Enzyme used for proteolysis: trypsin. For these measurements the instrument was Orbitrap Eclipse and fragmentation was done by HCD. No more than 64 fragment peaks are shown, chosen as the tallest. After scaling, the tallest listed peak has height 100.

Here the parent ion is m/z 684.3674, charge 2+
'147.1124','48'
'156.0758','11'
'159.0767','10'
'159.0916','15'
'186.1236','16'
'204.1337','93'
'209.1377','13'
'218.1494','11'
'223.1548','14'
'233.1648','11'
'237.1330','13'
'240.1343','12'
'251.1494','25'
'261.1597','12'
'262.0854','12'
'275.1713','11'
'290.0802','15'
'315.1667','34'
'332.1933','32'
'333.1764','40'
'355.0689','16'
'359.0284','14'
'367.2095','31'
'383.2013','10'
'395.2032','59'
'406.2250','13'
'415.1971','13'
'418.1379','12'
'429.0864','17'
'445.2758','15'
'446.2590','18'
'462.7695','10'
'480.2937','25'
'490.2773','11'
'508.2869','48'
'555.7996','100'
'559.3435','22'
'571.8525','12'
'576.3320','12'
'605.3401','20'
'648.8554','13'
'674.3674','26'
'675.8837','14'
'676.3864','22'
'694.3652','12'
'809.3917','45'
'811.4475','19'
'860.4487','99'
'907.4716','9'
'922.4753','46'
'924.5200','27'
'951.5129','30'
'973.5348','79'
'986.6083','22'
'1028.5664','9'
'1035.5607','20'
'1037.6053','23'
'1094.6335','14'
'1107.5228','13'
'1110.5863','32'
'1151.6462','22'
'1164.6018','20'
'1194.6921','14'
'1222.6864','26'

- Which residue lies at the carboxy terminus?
  That is lysine (K).

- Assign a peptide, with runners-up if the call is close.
  ASVHLWDLLEGK (very strong, 99%)

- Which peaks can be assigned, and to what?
  y1 147.11
y2 204.13
y3 333.18
y4 446.26
y5 559.34
y6 674.37
y7 860.45
y8 973.53
y9 1110.59
y9 2+ 555.80
y11 2+ 648.86
b2 159.08
b4 395.20
b5 508.29
b6 694.37
b7 809.39
b8 922.48
b9 1035.56
b10 1164.60
y2-H2O 186.12
y3-H2O 315.17
b3-H2O 240.13
b5-H2O 490.28
a4 367.21
a5 480.29
int. VH-CO 209.14
int. HL-CO 223.15
int. VH 237.13
int. HL 251.15
int. LWD 415.20
imm(W) 159.09

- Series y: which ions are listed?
  y1, y2, y3, y4, y5, y6, y7, y8, y9 and y11.

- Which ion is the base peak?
  The peak at m/z 555.7996 is y9 2+: the last 9 residues (HLWDLLEGK), charge 2+.

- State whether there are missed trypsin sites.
  No missed sites.

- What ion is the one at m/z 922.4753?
  The ion at m/z 922.4753 is b8, corresponding to the first 8 residues (ASVHLWDL), charge 1+.